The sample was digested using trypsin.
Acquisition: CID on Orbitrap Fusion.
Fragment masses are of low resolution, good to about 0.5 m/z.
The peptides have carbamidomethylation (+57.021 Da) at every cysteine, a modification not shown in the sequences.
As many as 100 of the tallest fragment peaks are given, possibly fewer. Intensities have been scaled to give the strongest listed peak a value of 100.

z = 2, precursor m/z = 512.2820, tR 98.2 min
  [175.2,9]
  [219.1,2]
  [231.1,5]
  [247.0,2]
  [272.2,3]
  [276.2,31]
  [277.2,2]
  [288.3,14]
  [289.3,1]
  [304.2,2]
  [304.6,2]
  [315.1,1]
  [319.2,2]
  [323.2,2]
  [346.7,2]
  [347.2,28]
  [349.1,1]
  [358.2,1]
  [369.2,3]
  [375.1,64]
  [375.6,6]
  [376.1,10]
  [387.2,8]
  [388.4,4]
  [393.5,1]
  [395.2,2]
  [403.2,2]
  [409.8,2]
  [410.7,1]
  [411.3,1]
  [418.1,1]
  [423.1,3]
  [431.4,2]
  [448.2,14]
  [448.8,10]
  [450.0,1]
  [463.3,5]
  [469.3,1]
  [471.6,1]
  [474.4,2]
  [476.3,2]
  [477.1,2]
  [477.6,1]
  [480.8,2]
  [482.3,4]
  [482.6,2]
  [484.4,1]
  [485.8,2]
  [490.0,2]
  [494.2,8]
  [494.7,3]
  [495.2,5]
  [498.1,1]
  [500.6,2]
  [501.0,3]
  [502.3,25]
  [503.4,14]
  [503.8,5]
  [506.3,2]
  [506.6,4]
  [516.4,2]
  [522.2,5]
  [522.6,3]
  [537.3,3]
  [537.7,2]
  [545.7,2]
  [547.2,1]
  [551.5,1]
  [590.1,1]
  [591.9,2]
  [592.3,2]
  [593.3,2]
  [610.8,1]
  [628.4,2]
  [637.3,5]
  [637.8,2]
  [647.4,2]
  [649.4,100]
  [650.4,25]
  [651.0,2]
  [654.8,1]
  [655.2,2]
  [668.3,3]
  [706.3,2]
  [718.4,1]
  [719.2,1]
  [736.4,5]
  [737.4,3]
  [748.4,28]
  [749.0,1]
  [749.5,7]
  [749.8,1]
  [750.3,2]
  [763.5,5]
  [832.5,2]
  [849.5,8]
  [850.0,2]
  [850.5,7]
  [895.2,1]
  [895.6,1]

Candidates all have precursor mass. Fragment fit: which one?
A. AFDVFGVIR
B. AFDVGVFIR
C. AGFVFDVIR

C

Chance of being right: 99%
Peak assignments: y5 at 649.4, b4 at 375.1, b3 at 276.2, a4 at 347.2, y6 at 748.4, y5 13C at 650.4, y4 at 502.3, y2 at 288.3, y7 2+ at 448.2, y1 at 175.2, b8 at 849.5, y3 at 387.2, b6 at 637.3, b5 at 522.2, b7 at 736.4, b7 13C at 737.4